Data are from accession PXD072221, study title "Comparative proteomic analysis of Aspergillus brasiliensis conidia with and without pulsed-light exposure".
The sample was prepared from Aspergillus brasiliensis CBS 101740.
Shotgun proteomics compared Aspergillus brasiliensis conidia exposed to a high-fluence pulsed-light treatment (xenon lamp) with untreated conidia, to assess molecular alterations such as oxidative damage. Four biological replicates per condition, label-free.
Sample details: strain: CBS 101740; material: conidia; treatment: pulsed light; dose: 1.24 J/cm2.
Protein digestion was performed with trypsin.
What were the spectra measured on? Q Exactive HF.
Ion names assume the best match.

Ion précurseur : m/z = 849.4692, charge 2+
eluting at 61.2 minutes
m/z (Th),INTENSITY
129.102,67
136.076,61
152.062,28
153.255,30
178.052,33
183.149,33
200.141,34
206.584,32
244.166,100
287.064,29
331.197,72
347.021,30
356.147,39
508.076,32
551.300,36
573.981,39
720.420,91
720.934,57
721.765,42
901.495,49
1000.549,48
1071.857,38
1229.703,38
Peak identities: y1-H2O 129.102 | y2 244.166 | y3 331.197 | b3 356.147 | y14++ 720.420 | y9 901.495 | y10 1000.549 | y12 1229.703
Peptide candidates:
#1 (+42.01)-SEPLTKVDSAIAISPK, fairly confident
Modifications: acetylation on the N-terminus
Theoretical neutral mass: 1696.9247 Da
Mass error: -0.5 ppm
Explained intensity: 48%
Cleavages seen: 7 of 15
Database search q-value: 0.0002
Order not fixed by the main ion series: S1-E2, T5-K6, D8-I13, P15-K16